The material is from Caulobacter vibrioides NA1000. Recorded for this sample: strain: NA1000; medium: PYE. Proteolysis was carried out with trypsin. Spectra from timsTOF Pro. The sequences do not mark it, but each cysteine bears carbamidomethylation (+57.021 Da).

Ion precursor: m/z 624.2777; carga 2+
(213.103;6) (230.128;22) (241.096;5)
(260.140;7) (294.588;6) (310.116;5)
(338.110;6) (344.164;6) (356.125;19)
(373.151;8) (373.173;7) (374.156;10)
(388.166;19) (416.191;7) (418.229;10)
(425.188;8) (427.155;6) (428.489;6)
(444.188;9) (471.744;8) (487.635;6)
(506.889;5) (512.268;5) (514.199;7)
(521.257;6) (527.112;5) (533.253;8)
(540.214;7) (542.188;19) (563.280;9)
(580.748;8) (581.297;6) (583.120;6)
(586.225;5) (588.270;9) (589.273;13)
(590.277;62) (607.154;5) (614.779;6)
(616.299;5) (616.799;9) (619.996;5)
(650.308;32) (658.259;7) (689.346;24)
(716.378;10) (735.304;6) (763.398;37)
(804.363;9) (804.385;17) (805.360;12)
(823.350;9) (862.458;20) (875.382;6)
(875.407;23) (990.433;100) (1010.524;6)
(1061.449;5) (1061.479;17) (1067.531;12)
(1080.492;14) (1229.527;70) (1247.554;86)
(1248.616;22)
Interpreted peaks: 418.229: y4+ | 533.253: y5+ +D | 590.277: y6+ +G | 689.346: y7+ +V | 804.363: y8+ +D | 875.407: y9+ +A | 990.433: y10+ +D | 1061.479: y11+ +A | 373.151: b3+ +WAD | 444.188: b4+ +A | 230.128: a2+ | 416.191: a4+ | 1247.554: parent+
Top hit: WADADVGDAAEK [firm]
Calculated mass: 1246.5466 Da | Mass error: -4.6 ppm | Bond coverage: 8 of 11 | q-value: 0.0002 | Order not fixed by the main ion series: A9-K12